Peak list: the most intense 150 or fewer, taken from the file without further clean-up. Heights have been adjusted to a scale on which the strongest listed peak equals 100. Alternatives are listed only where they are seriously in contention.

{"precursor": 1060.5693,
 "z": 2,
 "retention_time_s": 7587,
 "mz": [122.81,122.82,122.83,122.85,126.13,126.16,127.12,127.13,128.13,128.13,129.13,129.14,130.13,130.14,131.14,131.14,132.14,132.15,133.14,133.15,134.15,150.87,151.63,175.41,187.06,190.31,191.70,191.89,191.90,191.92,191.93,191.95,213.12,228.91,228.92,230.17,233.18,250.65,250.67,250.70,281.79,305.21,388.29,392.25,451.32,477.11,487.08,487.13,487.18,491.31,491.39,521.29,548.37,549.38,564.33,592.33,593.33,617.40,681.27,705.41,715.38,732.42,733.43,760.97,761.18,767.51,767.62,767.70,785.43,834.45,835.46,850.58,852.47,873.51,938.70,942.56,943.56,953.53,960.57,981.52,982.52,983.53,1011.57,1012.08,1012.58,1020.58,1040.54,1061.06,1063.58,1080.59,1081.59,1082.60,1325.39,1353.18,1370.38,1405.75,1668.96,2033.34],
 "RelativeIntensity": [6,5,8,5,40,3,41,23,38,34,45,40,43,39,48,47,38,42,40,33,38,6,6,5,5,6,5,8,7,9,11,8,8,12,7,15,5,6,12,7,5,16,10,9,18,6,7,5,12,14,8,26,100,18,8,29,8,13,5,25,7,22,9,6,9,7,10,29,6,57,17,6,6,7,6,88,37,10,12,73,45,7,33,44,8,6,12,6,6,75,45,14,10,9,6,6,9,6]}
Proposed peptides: {"(+304.21)-SEALEFVPIDS(+79.97)PK(+304.21)": 0.99}
Modified residues: a TMTpro tag on the N-terminus, phosphorylation on S11 and a TMTpro tag on K13 | Chemical formula: C81[13C]14H153N16[15N]4O31P | Error: +6.7 ppm | Matched intensity: 79% | Bond coverage: 10 of 12 | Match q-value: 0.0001 | Source protein: Lysine-rich nucleolar protein 1 (Knop1, Q9Z2Q2) | Neutral mass: 2119.124 Da | Stretches of unproven order: P8-D10
Explained peaks:
ion	m/z
y1 +K(+304.21)	451.32
y2 +P	548.37
y3 +S(+79.97)	715.38
y6 +PID	1040.54
b1 +(+304.21)-S	392.25
b2 +E	521.29
b3 +A	592.33
b4 +L	705.41
b5 +E	834.45
b6 +F	981.52
b7 +V	1080.59
b10 +PID	1405.75
y3-H3PO4	617.40
y4-H3PO4	732.42
y6-H3PO4	942.56
a3	564.33
a6	953.53
precursor-H3PO4 2+	1011.57
whole tag	305.21
tag reporter	126.13
tag reporter	127.12
tag reporter	127.13
tag reporter	128.13
tag reporter	128.13
tag reporter	129.13
tag reporter	129.14
tag reporter	130.13
tag reporter	130.14
tag reporter	131.14
tag reporter	131.14
tag reporter	132.14
tag reporter	132.15
tag reporter	133.14
tag reporter	133.15
tag reporter	134.15
y2 isotope	549.38
b3 isotope	593.33
y4-H3PO4 isotope	733.43
b5 isotope	835.46
y6-H3PO4 isotope	943.56
b6 isotope	982.52
b6 2nd isotope	983.53
precursor-H3PO4 2+ isotope	1012.08
precursor-H3PO4 2+ 2nd isotope	1012.58
b7 isotope	1081.59
b7 2nd isotope	1082.60

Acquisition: The sample originates from Mus musculus. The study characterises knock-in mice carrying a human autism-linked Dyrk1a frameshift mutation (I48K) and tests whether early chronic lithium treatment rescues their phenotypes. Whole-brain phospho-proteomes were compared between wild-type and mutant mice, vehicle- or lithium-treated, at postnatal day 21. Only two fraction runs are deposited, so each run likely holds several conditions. Recorded for this sample: material: whole brain; time: postnatal day 21; extract: phosphopeptide immunoaffinity enrichment. Cleaved with trypsin. Mass spectrometer: Orbitrap Fusion. Fragmentation method: HCD.